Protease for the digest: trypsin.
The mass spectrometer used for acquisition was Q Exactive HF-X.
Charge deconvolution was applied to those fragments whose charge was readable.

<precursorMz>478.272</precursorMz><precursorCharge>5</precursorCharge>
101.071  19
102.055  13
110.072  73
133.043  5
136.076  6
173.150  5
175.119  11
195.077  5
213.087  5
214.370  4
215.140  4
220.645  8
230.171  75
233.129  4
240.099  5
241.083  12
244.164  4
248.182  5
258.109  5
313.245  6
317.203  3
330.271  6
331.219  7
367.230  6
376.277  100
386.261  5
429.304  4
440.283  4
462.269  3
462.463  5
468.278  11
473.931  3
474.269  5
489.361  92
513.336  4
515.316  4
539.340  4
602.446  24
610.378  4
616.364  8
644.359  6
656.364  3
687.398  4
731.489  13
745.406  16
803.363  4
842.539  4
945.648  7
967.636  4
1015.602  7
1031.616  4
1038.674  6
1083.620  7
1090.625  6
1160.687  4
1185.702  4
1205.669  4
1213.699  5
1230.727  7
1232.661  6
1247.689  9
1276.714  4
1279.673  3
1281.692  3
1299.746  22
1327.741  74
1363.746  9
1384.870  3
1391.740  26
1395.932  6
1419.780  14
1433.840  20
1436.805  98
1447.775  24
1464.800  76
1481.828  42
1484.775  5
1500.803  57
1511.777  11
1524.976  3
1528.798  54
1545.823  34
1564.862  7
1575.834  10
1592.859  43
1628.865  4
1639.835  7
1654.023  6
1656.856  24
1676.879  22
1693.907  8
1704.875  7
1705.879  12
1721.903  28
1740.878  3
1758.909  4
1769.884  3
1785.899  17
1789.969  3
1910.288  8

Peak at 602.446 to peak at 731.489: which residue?
The gap equals 129.043 and corresponds to glutamate (E), which has a residue mass of 129.043.

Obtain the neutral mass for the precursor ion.
2386.324 Da, where the mass equals 5 times (m/z − 1.00728).

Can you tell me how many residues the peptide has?
Peptide length = 13 residues.

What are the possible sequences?
[TMT6plex]-REEEM[Oxidation]K[TMT6plex]NHQEILK[TMT6plex]
Certainty: very high, 99%

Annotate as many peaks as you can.
y1+ at 376.277 | y2+ at 489.361 | y3+ at 602.446 | y4+ at 731.489 | b2+ at 515.316 | b3+ at 644.359 | b7+ at 1391.740 | b8+ at 1528.798 | b9+ at 1656.856 | b10+ at 1785.899 | b6-CH4SO+ at 1213.699 | b7-CH4SO+ at 1327.741 | b8-CH4SO+ at 1464.800 | b8-NH3+ at 1511.777 | b9-CH4SO+ at 1592.859 | b9-NH3+ at 1639.835 | b10-CH4SO+ at 1721.903 | a3+ at 616.364 | a7+ at 1363.746 | a8+ at 1500.803 | a9+ at 1628.865 | Imm-Q at 101.071 | Imm-E at 102.055 | Imm-H at 110.072 | cleaved tag at 230.171

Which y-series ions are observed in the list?
y1, y2, y3 and y4.